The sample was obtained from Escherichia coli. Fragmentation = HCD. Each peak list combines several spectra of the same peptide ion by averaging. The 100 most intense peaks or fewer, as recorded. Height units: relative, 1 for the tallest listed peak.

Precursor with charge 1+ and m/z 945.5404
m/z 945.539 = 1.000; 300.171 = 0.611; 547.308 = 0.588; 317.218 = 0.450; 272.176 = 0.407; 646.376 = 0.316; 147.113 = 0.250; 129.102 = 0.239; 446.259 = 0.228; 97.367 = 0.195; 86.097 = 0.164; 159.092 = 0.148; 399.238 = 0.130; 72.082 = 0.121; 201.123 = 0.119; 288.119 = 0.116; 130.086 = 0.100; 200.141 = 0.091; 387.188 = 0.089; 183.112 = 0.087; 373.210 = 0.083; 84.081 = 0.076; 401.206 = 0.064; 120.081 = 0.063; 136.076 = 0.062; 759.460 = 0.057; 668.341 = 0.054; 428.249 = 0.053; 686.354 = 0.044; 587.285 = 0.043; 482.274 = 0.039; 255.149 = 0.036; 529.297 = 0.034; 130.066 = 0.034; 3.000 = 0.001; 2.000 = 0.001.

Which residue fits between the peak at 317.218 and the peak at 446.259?
The gap comes to 129.041. The residue that fits is glutamate (E), residue mass 129.043.

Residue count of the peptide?
Number of residues: 8.

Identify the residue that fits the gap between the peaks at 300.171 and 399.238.
It works out to 99.067, which fits valine (V) (residue mass 99.068).

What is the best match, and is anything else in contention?
WLVTEGLK
ID confidence: 99%
Other candidates: none in contention

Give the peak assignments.
72.082: imm V | 84.081: imm K-NH3 | 86.097: imm L/I | 129.102: y1-H2O+ | 147.113: y1+ | 159.092: imm W | 183.112: VT-H2O internal | 201.123: VT internal | 272.176: a2+ | 288.119: TEG internal | 300.171: b2+ | 317.218: y3+ | 387.188: VTEG internal | 399.238: b3+ | 401.206: TEGL internal | 428.249: y4-H2O+ | 446.259: y4+ | 482.274: b4-H2O+ | 529.297: y5-H2O+ | 547.308: y5+ | 646.376: y6+ | 668.341: b6-H2O+ | 686.354: b6+ | 759.460: y7+ | 945.539: precursor+